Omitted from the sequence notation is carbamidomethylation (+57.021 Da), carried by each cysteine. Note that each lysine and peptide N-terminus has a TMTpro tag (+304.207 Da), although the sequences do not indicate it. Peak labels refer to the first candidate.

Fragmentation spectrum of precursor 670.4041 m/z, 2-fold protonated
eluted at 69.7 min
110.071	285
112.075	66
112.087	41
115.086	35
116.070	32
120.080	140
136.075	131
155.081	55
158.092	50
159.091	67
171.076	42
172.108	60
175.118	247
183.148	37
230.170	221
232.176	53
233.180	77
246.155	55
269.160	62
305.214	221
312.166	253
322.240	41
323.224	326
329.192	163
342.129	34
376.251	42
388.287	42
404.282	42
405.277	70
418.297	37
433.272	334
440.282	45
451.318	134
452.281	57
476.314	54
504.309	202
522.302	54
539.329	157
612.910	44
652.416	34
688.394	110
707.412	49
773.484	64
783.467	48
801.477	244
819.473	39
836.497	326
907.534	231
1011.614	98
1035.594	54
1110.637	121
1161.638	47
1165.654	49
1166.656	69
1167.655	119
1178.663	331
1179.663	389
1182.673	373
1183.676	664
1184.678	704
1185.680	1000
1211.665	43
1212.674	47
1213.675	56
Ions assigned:
175.118 y(1)
329.192 y(3)
539.329 y(5)
652.416 y(6)
836.497 y(8)
907.534 y(9)
433.272 b(1)
504.309 b(2)
688.394 b(4)
801.477 b(5)
1011.614 b(7)
158.092 y(1)-NH3
312.166 y(3)-NH3
522.302 y(5)-NH3
819.473 y(8)-NH3
783.467 b(5)-H2O
405.277 a(1)
476.314 a(2)
773.484 a(5)
112.087 Imm-R-NH3
305.214 tag ion
Proposed peptides:
1. QAPSLPLPGR [99%]
PTMs: only the fixed ones | Chemical formula: C54[13C]7H103N15[15N]2O16 | Monoisotopic mass: 1338.7944 Da | Mass error: -0.6 ppm | Explained intensity: 32% | Cleavages seen: 6 of 9 | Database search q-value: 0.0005 | Protein: Lysyl oxidase homolog 1 (LOXL1, Q08397) | Residues: 96-105 | Species: Homo sapiens | Measured neutral mass: 1338.794 Da

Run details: Organism: Homo sapiens. The digestion used trypsin. The instrument was Orbitrap Exploris 480, and the fragmentation method was HCD.